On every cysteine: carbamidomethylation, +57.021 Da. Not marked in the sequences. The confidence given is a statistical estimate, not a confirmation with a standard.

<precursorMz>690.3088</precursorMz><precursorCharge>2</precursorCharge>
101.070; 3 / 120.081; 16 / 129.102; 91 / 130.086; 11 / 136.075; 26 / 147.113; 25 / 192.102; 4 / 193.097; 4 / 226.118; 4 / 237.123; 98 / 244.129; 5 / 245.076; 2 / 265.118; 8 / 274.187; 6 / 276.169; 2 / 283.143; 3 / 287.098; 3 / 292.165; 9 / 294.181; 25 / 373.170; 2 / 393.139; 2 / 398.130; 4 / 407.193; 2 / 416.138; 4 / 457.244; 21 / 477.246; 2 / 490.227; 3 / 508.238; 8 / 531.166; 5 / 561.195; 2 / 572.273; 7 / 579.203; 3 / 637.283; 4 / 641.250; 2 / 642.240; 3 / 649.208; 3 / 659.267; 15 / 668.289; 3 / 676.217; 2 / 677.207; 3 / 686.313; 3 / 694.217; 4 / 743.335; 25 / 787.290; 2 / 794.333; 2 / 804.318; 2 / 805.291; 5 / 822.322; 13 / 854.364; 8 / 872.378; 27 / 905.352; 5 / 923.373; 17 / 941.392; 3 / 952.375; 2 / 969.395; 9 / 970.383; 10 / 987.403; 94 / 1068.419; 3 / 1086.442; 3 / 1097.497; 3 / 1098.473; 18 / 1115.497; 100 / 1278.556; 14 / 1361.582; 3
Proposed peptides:
1. TYKDEGNDYFK (confidence 99%)
Calculated monoisotopic mass: 1378.6041 Da
Precursor mass error: -0.8 ppm
Explained intensity: 86%
Stretches of unproven order: none
Explained peaks: y1 = 147.113, y2 = 294.181, y3 = 457.244, y4 = 572.273, y5 = 686.313, y6 = 743.335, y7 = 872.378, y8 = 987.403, y9 = 1115.497, y10 = 1278.556, b2 = 265.118, b4 = 508.238, b5 = 637.283, b8 = 923.373, b9 = 1086.442, y1-H2O = 129.102, y1-NH3 = 130.086, y2-H2O = 276.169, y7-H2O = 854.364, y8-H2O = 969.395, y8-NH3 = 970.383, y9-H2O = 1097.497, y9-NH3 = 1098.473, b4-H2O = 490.227, b9-H2O = 1068.419, a2 = 237.123, int(KD) = 244.129, int(DE) = 245.076, int(GND) = 287.098, int(YK) = 292.165, int(KDE) = 373.170, int(NDY) = 393.139, int(YKD) = 407.193, int(DEGN) = 416.138, imm F = 120.081, imm Y = 136.075

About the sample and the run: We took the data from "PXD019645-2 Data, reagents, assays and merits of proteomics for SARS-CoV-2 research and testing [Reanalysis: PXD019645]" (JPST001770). Digested with trypsin. Instrument of acquisition: Orbitrap Fusion Lumos.